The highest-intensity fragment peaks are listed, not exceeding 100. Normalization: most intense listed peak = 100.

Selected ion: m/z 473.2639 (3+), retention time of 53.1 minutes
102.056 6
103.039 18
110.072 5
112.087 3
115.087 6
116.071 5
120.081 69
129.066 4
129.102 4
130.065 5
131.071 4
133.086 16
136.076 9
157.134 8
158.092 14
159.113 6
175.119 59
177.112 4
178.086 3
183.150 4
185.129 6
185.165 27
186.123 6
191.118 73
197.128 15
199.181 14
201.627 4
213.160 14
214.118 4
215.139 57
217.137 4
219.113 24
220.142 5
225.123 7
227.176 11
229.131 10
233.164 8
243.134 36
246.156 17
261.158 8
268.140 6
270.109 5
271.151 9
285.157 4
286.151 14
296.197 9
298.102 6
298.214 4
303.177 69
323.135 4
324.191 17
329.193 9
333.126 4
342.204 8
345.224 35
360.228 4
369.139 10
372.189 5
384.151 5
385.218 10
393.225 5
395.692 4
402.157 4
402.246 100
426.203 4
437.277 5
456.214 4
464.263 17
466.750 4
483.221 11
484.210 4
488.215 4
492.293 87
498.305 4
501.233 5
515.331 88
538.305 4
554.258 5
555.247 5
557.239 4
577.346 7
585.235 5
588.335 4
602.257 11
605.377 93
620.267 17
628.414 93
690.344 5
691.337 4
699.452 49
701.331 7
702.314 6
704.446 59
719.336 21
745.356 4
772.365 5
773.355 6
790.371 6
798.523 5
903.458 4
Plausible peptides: {"AFEGTNVALLVGAR": 0.99}
Modified residues: none; Molecular formula: C63H104N18O19; Calculated monoisotopic mass: 1416.7725 Da; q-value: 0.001; Measured neutral mass: 1416.770 Da; Order not fixed by the main ion series: A1-F2, E3-N6
Matched peaks: imm(E) (102.056), imm(R-NH3) (112.087), imm(F) (120.081), internal-GA (129.066), internal-AL-CO (157.134), y1-NH3 (158.092), y1 (175.119), internal-AL (185.129), internal-LV-CO (185.165), internal-NV-CO (186.123), a2 (191.118), internal-LL-CO (199.181), y4^2 (201.627), internal-LV (213.160), internal-NV (214.118), b2 (219.113), internal-LL (227.176), y2-NH3 (229.131), y2 (246.156), internal-NVA (285.157), y3-NH3 (286.151), internal-ALL (298.214), y3 (303.177), internal-GTNV (372.189), y4-NH3 (385.218), y4 (402.246), b5-H2O (488.215), y5-NH3 (498.305), y5 (515.331), b6-H2O (602.257), b6 (620.267), y6 (628.414), a7 (691.337), y7 (699.452), b7-H2O (701.331), b7-NH3 (702.314), b7 (719.336), b8-H2O (772.365), b8 (790.371), y8 (798.523), b9 (903.458)

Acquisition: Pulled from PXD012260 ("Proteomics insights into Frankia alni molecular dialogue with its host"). Derived from Frankia alni ACN14a. Conditions of this sample: strain: ACN14a. Digestion enzyme: trypsin. The data come from Q Exactive.